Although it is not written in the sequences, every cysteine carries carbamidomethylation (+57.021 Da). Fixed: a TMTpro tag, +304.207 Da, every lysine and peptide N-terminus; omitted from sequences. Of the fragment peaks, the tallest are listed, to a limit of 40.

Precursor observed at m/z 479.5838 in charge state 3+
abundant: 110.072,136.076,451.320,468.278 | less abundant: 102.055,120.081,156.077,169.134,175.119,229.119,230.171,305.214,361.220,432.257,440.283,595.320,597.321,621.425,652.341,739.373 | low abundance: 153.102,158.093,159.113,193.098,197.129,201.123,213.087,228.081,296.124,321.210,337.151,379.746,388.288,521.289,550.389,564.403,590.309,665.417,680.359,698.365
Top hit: YETSGYASVR
Estimated probability: 99%
PTMs: only the fixed ones; Calculated monoisotopic mass: 1435.7268 Da; Mass error: +1.9 ppm; Intensity explained: 48%; Bond coverage: 8 of 9; Stretches of unproven order: S8-V9
Labelled peaks: 175.119 y(1) +R | 361.220 y(3) +SV | 432.257 y(4) +A | 595.320 y(5) +Y | 652.341 y(6) +G | 739.373 y(7) +S | 468.278 b(1) +Y | 597.321 b(2) +E | 698.365 b(3) +T | 158.093 y(1)-NH3 | 680.359 b(3)-H2O | 440.283 a(1) | 102.055 Imm-E | 136.076 Imm-Y | 305.214 cleaved tag

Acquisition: The sample was prepared from Arabidopsis thaliana. Recorded for this sample: material: seedlings; medium: MS solid medium. Proteins were digested with trypsin. Setup: Q Exactive HF, HCD.